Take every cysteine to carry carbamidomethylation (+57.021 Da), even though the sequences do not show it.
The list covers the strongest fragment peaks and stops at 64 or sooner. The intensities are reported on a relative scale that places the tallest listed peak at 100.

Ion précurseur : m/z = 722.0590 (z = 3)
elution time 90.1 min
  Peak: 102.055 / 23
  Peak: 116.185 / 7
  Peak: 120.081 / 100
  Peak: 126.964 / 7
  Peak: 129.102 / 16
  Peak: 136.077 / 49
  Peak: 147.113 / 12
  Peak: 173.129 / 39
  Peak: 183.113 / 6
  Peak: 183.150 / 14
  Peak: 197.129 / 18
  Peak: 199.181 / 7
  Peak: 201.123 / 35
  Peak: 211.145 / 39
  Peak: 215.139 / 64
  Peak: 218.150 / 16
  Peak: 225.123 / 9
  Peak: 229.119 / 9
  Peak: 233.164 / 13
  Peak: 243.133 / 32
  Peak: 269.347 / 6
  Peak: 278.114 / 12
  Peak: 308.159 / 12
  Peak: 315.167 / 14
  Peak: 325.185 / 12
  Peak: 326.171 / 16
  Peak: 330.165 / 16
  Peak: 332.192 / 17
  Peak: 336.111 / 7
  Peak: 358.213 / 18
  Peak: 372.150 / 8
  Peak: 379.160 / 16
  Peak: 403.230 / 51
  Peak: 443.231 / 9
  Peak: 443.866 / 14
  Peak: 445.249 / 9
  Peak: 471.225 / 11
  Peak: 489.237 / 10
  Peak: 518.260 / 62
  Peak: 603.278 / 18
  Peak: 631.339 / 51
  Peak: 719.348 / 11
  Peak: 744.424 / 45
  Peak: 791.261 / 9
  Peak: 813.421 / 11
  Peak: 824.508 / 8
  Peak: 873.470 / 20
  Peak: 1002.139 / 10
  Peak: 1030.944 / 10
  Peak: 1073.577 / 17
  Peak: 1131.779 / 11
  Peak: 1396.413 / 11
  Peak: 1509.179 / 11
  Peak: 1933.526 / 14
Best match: ELTYNPLFISLEIIDANAK (very high)
PTMs: none
Chemical formula: C100H158N22O31
Calculated mass: 2163.1463 Da
Precursor error: +4.1 ppm
Explained intensity: 76%
Neutral mass: 2163.155 Da
Fragment annotation:
  147.113 y1
  218.150 y2
  332.192 y3
  403.230 y4
  518.260 y5
  631.339 y6
  744.424 y7
  873.470 y8
  1073.577 y10
  243.133 b2
  129.102 y1-H2O
  201.123 y2-NH3
  315.167 y3-NH3
  225.123 b2-H2O
  326.171 b3-H2O
  489.237 b4-H2O
  603.278 b5-H2O
  813.421 b7-H2O
  102.055 a1
  215.139 a2
  183.150 internal-PL-CO
  211.145 internal-PL
  229.119 internal-ID
  278.114 internal-YN
  325.185 internal-NPL
  330.165 internal-SLE
  358.213 internal-PLF
  372.150 internal-DANA
  379.160 internal-TYN
  120.081 F immonium
  136.077 Y immonium

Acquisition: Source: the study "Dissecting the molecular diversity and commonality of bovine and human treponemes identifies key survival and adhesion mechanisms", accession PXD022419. Sample conditions: material: cell pellet. Proteolysis: trypsin. Measured on Q Exactive.